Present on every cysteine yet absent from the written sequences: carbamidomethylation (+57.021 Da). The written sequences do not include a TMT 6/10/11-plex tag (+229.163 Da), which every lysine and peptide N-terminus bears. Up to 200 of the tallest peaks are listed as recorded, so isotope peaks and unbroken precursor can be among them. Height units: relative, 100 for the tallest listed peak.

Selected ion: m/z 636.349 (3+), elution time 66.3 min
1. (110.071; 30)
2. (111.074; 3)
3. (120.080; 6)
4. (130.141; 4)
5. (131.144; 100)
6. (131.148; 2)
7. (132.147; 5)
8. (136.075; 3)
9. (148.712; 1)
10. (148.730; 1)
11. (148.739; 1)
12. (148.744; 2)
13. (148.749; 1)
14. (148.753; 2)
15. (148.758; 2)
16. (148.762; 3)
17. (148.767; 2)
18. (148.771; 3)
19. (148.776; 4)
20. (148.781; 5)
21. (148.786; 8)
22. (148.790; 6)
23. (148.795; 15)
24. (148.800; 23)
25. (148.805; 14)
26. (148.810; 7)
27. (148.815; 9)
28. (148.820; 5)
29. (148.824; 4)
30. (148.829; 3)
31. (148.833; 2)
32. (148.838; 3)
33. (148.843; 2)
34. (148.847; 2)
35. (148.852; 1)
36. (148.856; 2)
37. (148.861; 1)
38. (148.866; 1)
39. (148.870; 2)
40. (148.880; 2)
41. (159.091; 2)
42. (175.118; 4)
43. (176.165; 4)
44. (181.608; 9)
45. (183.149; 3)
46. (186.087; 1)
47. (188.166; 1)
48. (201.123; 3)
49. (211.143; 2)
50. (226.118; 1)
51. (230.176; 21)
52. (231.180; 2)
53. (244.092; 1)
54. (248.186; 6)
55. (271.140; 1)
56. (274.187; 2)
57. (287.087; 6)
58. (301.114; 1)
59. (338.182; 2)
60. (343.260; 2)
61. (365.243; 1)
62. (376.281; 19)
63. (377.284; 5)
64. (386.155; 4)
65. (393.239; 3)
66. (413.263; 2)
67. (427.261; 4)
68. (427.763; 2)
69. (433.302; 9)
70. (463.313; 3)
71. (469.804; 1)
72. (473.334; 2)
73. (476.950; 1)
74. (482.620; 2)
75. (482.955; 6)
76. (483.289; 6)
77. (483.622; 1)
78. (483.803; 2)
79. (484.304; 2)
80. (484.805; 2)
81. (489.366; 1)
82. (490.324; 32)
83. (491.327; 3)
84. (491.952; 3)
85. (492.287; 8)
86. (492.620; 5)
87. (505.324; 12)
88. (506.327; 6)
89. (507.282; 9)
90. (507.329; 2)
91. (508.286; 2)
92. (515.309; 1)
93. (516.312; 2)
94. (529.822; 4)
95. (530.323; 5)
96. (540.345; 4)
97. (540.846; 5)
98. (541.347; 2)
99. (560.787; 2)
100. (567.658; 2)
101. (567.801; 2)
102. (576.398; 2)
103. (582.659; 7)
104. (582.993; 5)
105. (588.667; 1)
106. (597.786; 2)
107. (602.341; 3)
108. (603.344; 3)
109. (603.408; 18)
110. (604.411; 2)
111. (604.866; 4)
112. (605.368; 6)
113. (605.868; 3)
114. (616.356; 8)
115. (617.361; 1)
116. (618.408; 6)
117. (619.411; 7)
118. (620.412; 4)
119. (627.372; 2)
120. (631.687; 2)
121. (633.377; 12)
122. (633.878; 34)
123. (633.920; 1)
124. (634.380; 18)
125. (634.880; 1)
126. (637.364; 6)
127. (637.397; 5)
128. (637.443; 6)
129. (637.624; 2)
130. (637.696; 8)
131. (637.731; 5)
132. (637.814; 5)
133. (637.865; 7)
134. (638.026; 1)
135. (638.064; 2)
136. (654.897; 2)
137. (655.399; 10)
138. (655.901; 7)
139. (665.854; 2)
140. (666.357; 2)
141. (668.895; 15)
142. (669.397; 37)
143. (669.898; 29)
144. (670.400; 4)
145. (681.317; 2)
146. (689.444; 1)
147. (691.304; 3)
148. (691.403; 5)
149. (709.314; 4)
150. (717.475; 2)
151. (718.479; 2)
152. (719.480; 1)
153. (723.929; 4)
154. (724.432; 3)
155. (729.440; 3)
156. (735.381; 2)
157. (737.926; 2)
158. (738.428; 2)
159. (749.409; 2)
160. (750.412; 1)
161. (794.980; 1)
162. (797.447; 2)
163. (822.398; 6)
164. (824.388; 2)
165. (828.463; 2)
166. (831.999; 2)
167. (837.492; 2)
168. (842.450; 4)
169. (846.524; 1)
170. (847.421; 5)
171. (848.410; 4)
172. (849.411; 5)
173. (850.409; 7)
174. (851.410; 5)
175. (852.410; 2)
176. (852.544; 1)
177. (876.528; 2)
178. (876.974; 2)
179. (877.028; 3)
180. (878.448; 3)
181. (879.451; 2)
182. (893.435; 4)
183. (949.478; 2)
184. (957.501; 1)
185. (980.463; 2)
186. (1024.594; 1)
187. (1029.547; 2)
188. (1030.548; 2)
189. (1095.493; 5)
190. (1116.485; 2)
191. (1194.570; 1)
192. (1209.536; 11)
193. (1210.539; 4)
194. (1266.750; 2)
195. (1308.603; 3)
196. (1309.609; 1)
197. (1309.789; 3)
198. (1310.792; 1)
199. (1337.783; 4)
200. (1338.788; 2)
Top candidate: DLGSMDVNEVIEK 0.90
Monoisotopic mass: 1906.0123 Da | Share of listed intensity explained: 17% | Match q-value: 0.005 | Protein's organism: Escherichia coli | Neutral mass: 1906.025 Da | Order not fixed by the main ion series: D1-G3, M5-D6, V7-N8
Fragment assignments:
130.141 → reporter
131.144 → reporter
131.148 → reporter
132.147 → reporter isotope
376.281 → y_1
377.284 → y_1 isotope
505.324 → y_2
506.327 → y_2 isotope
507.329 → y_2 2nd isotope
515.309 → b_3
530.323 → y_7 2+
602.341 → b_4
618.408 → y_3
717.475 → y_4
846.524 → y_5
848.410 → b_6

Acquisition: Taxon: Escherichia coli. Sample conditions: strain: DH5-alpha; material: cell lysate digest; medium: LB broth. Enzyme used for proteolysis: trypsin. Fragmentation was carried out by HCD, with Orbitrap Fusion as the instrument.